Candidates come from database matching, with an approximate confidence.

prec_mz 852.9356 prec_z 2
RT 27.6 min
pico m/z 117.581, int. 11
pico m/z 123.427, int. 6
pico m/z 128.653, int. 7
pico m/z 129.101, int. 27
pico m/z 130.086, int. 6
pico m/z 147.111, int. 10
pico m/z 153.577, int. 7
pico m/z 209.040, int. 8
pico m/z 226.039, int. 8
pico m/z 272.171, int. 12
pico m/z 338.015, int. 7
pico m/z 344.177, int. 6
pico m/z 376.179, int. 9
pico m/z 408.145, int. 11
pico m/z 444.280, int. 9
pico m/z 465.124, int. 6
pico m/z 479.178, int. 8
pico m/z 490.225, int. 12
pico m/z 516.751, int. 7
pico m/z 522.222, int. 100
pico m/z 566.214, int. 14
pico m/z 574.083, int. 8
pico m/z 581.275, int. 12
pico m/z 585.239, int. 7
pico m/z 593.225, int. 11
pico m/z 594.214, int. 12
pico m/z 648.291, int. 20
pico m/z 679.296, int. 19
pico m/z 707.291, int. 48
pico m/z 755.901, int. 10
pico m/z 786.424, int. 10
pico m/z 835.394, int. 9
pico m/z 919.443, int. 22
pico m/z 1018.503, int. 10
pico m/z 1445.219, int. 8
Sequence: KTEISQVGTISANNDK
Estimated confidence: highly likely, 90%
Modifications: none; Theoretical neutral mass: 1703.8690 Da; Mass error: -7.2 ppm; Matched intensity: 25%; Bonds covered: 6 of 15; Protein: Chaperonin GroEL (groEL, A0A0K2G9S5); Location: 140-155; Protein's organism: Nitrospira moscoviensis; Measured neutral mass: 1703.857 Da; Peptide ends: one end was not made by the enzyme
What each peak is: 147.111 y1, 376.179 y3, 490.225 y4, 648.291 y6, 919.443 y9, 1018.503 y10, 786.424 b7, 129.101 y1-18, 130.086 y1-17

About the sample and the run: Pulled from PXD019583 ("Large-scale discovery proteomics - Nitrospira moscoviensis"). Organism: Nitrospira moscoviensis. Recorded for this sample: run type: fraction series; strain: M-1; genome: NZ_CP011801.1; material: cells; medium: NOB mineral salts medium with nitrite; setting: membrane bioreactor, steady state; extract: soluble protein fraction, high pH reversed-phase fractionated; fraction: high pH fraction 2. Peptides were generated by digestion with trypsin. Instrument for these spectra: Q Exactive.